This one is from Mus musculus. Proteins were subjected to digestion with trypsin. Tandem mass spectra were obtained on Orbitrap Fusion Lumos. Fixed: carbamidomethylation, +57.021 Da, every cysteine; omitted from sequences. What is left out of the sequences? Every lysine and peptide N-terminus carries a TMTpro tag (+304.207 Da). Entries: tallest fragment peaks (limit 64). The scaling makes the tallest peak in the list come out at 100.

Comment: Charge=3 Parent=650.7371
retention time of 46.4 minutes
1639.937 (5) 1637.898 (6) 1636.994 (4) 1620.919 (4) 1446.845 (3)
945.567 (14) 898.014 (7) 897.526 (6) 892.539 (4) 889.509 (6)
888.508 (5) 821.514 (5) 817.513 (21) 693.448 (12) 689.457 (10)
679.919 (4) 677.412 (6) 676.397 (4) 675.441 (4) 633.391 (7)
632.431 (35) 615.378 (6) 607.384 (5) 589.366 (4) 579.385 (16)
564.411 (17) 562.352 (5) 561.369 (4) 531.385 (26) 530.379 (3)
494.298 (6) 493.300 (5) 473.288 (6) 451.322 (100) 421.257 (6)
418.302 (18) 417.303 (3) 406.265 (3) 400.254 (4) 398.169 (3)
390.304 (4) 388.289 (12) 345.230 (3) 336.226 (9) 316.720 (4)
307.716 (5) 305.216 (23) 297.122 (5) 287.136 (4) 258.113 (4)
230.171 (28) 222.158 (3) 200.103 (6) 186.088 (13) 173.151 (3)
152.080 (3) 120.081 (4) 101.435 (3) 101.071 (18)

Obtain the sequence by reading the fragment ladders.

The precursor at m/z 650.7371, charge 3+, has a neutral mass of 1949.189 Da.

y ladder from the C-terminus, baseline water + proton = 19.018:
y1 451.322: +432.304 = K(+304.21)
y2 564.411: +113.089 = L/I
y3 693.448: +129.037 = E
y4 821.514: +128.066 = Q
y5 892.539: +71.025 = A
What remains between the final y ion and the whole peptide (MH+)? 1057.66 = residues left unassigned

b series read N-terminus first; origin at a proton (1.007):
b1 418.302: +417.295 = L/I with the terminal +304.21
b2 531.385: +113.083 = L/I
b3 632.431: +101.046 = T
b4 689.457: +57.026 = G
b5 817.513: +128.056 = Q
b6 945.567: +128.054 = Q

Given the precursor mass, the b ion at 945.567 and the y ion at 892.539 break bonds that are 113.10 apart: L/I

Peptide: LLTGQQLAQEIK | calculated mass: 1949.181 Da. Note that the steps do not separate L from I.

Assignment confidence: 99%
Interpreted peaks:
101.07: immonium Q
186.09: GQ internal
200.10: AQ internal
287.14: TGQ internal
305.22: cleaved tag
390.30: a1
418.30: b1
451.32: y1
531.39: b2
564.41: y2
632.43: b3
675.44: y3-18
689.46: b4
693.45: y3
817.51: b5
821.51: y4
892.54: y5
945.57: b6